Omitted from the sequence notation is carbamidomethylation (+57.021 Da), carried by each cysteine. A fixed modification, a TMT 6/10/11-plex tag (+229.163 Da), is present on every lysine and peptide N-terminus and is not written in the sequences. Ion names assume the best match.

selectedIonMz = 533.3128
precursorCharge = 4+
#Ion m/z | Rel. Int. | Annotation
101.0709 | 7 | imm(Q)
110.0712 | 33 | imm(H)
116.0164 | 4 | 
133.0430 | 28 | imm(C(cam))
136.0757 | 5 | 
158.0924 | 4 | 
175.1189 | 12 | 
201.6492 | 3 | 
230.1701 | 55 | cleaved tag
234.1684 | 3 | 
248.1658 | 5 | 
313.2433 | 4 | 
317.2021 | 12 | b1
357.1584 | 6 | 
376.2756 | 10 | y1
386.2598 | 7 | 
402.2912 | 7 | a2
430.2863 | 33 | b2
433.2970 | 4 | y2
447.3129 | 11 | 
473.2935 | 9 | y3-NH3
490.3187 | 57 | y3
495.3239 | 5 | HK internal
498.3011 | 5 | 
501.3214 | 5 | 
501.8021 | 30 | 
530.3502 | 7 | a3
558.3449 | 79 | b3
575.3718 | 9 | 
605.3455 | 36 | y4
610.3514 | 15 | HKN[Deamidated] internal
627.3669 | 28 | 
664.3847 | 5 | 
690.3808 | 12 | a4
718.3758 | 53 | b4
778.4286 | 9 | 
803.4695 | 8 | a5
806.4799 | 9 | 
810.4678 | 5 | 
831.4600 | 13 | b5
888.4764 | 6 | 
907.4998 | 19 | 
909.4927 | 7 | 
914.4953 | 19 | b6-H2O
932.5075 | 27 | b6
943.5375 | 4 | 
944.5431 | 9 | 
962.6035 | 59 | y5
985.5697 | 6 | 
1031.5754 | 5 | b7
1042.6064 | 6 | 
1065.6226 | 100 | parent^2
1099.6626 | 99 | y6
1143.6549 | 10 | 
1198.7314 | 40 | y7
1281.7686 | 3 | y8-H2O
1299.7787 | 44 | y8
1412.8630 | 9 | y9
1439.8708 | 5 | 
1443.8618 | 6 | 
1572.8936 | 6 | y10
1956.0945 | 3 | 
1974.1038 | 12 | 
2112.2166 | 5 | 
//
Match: SIQCLTVHKN[Deamidated]GGK, 0.99
Modified residues: deamidation on N10 | Formula: C84[13C]12H163N22[15N]3O26S | Theoretical neutral mass: 2129.2235 Da | Precursor error: -0.7 ppm | Matched intensity: 77% | Bond coverage: 12 of 12 | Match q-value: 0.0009 | Organism: Homo sapiens | Precursor neutral mass: 2129.222 Da

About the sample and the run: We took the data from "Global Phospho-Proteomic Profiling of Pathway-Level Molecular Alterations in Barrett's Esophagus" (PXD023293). Organism: Homo sapiens. Conditions of this sample: material: esophageal biopsy; multiplexed: Barrett's esophagus, paired adjacent normal and non-Barrett's control biopsies. Peptides were generated by digestion with trypsin. The instrument was Q Exactive HF-X. Fragment peaks have been charge-reduced to 1+ wherever their charge could be determined.